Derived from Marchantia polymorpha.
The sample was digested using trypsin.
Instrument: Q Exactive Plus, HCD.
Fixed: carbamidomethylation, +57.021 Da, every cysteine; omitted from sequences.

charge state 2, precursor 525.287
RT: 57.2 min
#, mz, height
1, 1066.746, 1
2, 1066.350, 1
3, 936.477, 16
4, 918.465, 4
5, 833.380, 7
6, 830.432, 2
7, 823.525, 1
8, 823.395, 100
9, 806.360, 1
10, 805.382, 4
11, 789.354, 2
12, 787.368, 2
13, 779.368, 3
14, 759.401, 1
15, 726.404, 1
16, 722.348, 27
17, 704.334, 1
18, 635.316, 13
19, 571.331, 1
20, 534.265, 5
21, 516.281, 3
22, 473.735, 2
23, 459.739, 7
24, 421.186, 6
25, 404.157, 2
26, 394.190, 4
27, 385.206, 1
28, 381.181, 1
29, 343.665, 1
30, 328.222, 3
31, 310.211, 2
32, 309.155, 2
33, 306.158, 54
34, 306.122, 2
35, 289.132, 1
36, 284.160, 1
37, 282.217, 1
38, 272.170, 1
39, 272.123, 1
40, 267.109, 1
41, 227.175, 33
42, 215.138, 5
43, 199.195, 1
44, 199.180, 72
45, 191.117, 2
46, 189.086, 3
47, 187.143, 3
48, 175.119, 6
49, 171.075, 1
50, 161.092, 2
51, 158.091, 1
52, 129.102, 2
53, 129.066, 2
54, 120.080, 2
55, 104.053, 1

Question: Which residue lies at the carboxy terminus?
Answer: Arginine (R).

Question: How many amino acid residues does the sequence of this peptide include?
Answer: Number of residues: 9.

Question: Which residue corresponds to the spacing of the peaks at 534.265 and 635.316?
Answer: Here the gap is 101.051, a match for threonine (T) with its residue mass of 101.048.

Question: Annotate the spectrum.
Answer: [(823.395, "y7"), (199.180, "a2"), (306.158, "y2"), (227.175, "b2"), (722.348, "y6"), (936.477, "y8"), (635.316, "y5"), (459.739, "y8-H2O 2+"), (421.186, "y3"), (175.119, "y1"), (215.138, "internal LT"), (534.265, "y4"), (918.465, "y8-H2O"), (805.382, "y7-H2O"), (328.222, "b3"), (516.281, "precursor-H2O 2+"), (187.143, "internal LT-CO"), (189.086, "internal TS"), (161.092, "internal TS-CO"), (309.155, "y5-H2O 2+"), (404.157, "y3-NH3"), (310.211, "b3-H2O"), (704.334, "y6-H2O"), (104.053, "immonium M"), (806.360, "y7-NH3"), (171.075, "internal TS-H2O"), (158.091, "y1-NH3"), (726.404, "b7-H2O"), (289.132, "y2-NH3")]

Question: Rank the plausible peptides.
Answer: ILTSTIDMR, almost certain, 99%

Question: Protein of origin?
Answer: DNA/RNA-binding protein Alba-like domain-containing protein (AXG93_1660s1310, A0A176VSQ9), residues 86 to 94.

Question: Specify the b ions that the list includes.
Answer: b2 and b3.